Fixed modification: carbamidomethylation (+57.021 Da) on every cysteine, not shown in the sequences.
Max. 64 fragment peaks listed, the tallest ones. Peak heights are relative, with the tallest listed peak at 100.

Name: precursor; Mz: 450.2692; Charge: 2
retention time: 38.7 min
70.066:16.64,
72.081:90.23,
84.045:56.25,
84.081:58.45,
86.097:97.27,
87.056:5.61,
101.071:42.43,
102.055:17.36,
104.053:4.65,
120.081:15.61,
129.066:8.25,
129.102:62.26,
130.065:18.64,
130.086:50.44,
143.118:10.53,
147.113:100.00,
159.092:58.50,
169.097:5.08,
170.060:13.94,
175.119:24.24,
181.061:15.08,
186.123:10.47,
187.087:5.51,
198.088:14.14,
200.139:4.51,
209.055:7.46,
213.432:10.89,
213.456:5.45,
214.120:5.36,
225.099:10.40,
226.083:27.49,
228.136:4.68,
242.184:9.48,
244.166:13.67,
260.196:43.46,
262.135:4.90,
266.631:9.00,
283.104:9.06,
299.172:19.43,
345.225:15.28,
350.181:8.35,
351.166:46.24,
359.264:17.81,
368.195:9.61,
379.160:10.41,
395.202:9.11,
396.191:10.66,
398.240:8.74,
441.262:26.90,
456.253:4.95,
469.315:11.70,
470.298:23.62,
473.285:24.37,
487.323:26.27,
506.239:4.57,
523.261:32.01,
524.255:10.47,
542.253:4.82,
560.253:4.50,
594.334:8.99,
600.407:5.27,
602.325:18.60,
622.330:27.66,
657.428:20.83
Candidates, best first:
1. QNGLQVLK [99%]
Molecular formula: C39H70N12O12
Cleavages seen: 6 of 7
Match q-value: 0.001
Protein match: Uncharacterized protein (DPMN_036568, A0A9D4M9N4)
Position in protein: 544-551
Species: Dreissena polymorpha
Order not shown by the fragments: Q1-N2
Assignments: 72.081 (immonium V) | 84.045 (immonium Q-NH3) | 84.081 (immonium K-NH3) | 86.097 (immonium L/I) | 87.056 (immonium N) | 101.071 (a_1) | 129.102 (y_1-H2O) | 130.086 (y_1-NH3) | 147.113 (y_1) | 200.139 (internal QV-CO) | 225.099 (b_2-H2O) | 226.083 (b_2-NH3) | 228.136 (internal QV) | 242.184 (y_2-H2O) | 244.166 (y_4(2+)) | 260.196 (y_2) | 283.104 (b_3-NH3) | 299.172 (internal GLQ) | 359.264 (y_3) | 395.202 (b_4-H2O) | 396.191 (b_4-NH3) | 398.240 (internal GLQV) | 441.262 (p-H2O(2+)) | 469.315 (y_4-H2O) | 470.298 (y_4-NH3) | 487.323 (y_4) | 523.261 (b_5-H2O) | 600.407 (y_5) | 622.330 (b_6-H2O) | 657.428 (y_6)

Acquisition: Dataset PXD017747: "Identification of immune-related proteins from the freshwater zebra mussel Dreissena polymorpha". The sample derives from Dreissena polymorpha. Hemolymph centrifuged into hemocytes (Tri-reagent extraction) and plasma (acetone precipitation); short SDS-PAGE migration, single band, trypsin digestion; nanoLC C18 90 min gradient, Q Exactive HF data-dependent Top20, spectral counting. Proteins were digested with trypsin. Data were collected on Q Exactive HF.